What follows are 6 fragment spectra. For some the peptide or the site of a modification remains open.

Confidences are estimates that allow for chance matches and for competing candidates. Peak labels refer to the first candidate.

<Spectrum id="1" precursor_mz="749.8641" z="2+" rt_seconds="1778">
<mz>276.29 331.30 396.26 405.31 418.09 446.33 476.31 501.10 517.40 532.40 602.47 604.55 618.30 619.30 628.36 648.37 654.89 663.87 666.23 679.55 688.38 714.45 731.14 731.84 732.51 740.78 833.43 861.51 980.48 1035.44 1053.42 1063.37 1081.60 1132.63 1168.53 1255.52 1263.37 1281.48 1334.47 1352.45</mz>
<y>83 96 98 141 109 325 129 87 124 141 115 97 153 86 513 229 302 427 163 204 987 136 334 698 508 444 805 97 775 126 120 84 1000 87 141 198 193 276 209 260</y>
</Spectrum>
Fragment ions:
  331.30 y3
  446.33 y4
  517.40 y5
  618.30 y6
  732.51 y7
  833.43 y8
  980.48 y9
  1081.60 y10
  1255.52 y11
  628.36 y11^2
  663.87 y12^2
  418.09 b4
  666.23 b6
  1053.42 b10
  1168.53 b11
  1281.48 b12
  1352.45 b13
  532.40 y10-H2O^2
  501.10 b5-H2O
  648.37 b6-H2O
  1035.44 b10-H2O
  1334.47 b13-H2O
  714.45 y13^2 or y7-H2O
  740.78 parent-H2O^2
Hits: {"ATAC[Propionamide]TFTNTADLAK": "possible", "ATAC[Propionamide]TFTNTADIAK": "possible"}
Mass alone cannot separate the I and L versions.
Precursor neutral mass: 1497.714 Da

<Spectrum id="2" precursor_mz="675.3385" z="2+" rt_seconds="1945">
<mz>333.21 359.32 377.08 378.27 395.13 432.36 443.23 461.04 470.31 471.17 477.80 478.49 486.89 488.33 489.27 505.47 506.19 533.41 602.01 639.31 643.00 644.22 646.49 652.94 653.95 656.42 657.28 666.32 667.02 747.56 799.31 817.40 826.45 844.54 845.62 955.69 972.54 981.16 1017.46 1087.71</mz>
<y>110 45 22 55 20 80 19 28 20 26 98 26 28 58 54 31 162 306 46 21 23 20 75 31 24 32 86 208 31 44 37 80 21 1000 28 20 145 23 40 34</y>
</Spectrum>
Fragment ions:
  333.21 y3
  432.36 y4
  533.41 y5
  646.49 y6
  747.56 y7
  844.54 y8
  972.54 y9
  486.89 y9^2
  1087.71 y10
  602.01 y11^2
  378.27 b3
  506.19 b4
  817.40 b7
  1017.46 b9
  826.45 y8-H2O
  955.69 y9-NH3
  477.80 y9-H2O^2
  488.33 b4-H2O
  666.32 parent-H2O^2
  845.62 y8 M+1
Hits: {"FN[Deamidated]DQPTITVGTR": "confident"}
Molecular formula: C58H92N16O21
Precursor neutral mass: 1348.662 Da

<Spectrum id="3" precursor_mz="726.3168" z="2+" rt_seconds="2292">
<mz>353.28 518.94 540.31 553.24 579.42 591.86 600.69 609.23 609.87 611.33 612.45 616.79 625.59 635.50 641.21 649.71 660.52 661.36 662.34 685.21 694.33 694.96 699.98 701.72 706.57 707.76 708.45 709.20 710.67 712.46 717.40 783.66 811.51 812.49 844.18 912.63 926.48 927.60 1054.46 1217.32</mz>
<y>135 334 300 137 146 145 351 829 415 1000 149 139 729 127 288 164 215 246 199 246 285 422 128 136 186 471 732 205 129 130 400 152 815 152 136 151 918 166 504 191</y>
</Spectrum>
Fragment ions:
  540.31 y3
  611.33 y4
  811.51 y6
  926.48 y7
  1054.46 y8
  609.23 y9^2
  641.21 b5
  912.63 b8
  717.40 parent-H2O^2
  612.45 y4 M+1
  812.49 y6 M+1
  927.60 y7 M+1
Hits: {"YAYQDSLAM[Oxidation]W[Dioxidation]R": "probable"}
Molecular formula: C64H90N16O21S
Precursor neutral mass: 1450.619 Da

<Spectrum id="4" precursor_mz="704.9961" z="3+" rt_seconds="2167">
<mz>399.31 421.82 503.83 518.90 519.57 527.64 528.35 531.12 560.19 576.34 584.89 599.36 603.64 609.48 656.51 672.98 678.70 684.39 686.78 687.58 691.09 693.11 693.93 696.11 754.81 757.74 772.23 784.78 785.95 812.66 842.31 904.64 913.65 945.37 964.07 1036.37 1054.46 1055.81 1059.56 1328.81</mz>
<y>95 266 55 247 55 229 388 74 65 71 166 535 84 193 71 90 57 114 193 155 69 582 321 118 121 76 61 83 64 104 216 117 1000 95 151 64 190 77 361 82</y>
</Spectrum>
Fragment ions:
  399.31 y3
  528.35 y4
  599.36 y5
  842.31 y7
  421.82 y7^2
  1054.46 y9
  527.64 y9^2
  584.89 y10^2
  691.09 y12^2
  754.81 y13^2
  503.83 y13^3
  812.66 y14^2
  913.65 y16^2
  609.48 y16^3
  964.07 y17^2
  945.37 b8
  1059.56 b9
  1328.81 b12
  757.74 b13^2
  1036.37 y9-H2O
  518.90 y9-H2O^2
  904.64 y16-H2O^2
  784.78 b14-H2O^2 or b14-NH3^2
Hits: {"WTSDDKVINPN[Deamidated]GWAESHR": "confident"}
Molecular formula: C92H133N27O31
Precursor neutral mass: 2111.966 Da

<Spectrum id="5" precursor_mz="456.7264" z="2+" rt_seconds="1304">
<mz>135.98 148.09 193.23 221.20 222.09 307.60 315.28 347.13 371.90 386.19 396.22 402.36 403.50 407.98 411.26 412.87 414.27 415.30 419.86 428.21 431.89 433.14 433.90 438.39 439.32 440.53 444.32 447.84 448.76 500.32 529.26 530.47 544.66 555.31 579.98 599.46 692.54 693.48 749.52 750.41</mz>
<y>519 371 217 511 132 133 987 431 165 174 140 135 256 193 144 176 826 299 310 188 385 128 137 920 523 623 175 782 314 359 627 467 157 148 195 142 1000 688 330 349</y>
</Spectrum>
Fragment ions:
  315.28 y3
  414.27 y4
  529.26 y5
  692.54 y6
  749.52 y7
  221.20 b2
  193.23 a2
  447.84 parent-H2O^2
  415.30 y4 M+1
Hits: {"YGYN[Deamidated]VPAK": "confident"}
Molecular formula: C43H61N9O13
Precursor neutral mass: 911.438 Da

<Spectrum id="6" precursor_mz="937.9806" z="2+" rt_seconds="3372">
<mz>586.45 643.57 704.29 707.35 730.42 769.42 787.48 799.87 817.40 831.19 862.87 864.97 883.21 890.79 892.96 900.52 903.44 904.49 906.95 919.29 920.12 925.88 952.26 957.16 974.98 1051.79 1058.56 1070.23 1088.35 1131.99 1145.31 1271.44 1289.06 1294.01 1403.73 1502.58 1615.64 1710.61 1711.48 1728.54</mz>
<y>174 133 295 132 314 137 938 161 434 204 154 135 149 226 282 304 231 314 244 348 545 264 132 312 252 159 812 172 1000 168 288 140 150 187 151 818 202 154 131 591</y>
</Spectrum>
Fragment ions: no ion series assigned
Hits: not identified
Precursor neutral mass: 1873.947 Da

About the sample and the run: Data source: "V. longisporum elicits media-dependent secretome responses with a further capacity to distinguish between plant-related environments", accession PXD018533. Species of origin: Verticillium longisporum. Supernatant proteins precipitated with TCA/acetone, separated by 12% SDS-PAGE, lanes cut into ten slices, in-gel trypsin digestion; C18 PepMap nano-LC with LTQ Velos Pro MS/MS; Proteome Discoverer Sequest/Mascot search, spectral counting. Sample details: strain: Vl43; material: culture supernatant (exoproteome); medium: simulated xylem medium; time: 4 days in test medium after 4 days pre-culture. Cleavage enzyme: trypsin. Measured on LTQ Orbitrap Velos (CID). Expect fragment mass errors of up to 0.5 m/z.